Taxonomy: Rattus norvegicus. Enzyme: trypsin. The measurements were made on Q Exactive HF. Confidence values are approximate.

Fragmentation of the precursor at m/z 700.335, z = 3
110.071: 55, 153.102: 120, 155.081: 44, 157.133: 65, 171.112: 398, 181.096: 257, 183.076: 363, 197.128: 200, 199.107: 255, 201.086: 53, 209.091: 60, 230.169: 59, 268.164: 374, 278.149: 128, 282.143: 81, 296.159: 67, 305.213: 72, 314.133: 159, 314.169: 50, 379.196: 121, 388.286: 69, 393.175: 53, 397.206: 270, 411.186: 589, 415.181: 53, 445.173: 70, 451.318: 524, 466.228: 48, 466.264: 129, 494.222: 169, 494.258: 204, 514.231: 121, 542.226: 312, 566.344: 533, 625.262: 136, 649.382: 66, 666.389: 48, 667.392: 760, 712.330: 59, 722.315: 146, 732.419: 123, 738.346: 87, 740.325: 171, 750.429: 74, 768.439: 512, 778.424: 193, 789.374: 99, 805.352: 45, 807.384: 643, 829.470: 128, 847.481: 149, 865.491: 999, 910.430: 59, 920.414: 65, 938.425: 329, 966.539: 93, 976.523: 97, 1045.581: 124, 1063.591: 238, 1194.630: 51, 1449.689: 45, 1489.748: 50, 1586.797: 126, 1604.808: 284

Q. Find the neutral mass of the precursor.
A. Result 2097.983 Da; calc: (m/z − 1.00728) × 3.

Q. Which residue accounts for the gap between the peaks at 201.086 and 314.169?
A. The spacing of 113.083 matches leucine or isoleucine (L/I), whose residue mass is 113.084.

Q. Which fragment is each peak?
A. 171.112 [int. PT-CO]; 181.096 [int. PT-H2O]; 183.076 [b2-H2O]; 199.107 [int. PT]; 201.086 [b2]; 296.159 [b3-H2O]; 305.213 [tag ion]; 314.133 [int. PTD]; 314.169 [b3]; 397.206 [b4-H3PO4]; 411.186 [int. PPTD]; 415.181 [int. PTTD]; 445.173 [int. PTDM]; 451.318 [y1]; 494.258 [b5-H3PO4]; 542.226 [int. PPTDM]; 566.344 [y2]; 649.382 [y3-H2O]; 667.392 [y3]; 750.429 [y4-H2O]; 768.439 [y4]; 807.384 [b8-H3PO4]; 847.481 [y5-H2O]; 865.491 [y5]; 938.425 [b9-H3PO4]; 966.539 [y6]; 1045.581 [y7-H2O]; 1063.591 [y7]; 1194.630 [y8]; 1489.748 [y11-H2O]; 1586.797 [y12-H2O]; 1604.808 [y12]

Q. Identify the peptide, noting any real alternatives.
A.
1. (ac)-SALT(ph)PPTDMPTPTTDK(tmtpro), 95%

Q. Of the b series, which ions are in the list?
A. b2 and b3.

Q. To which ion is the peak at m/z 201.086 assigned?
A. At m/z 201.086: b2, corresponding to the first 2 residues (SA), charge 1+.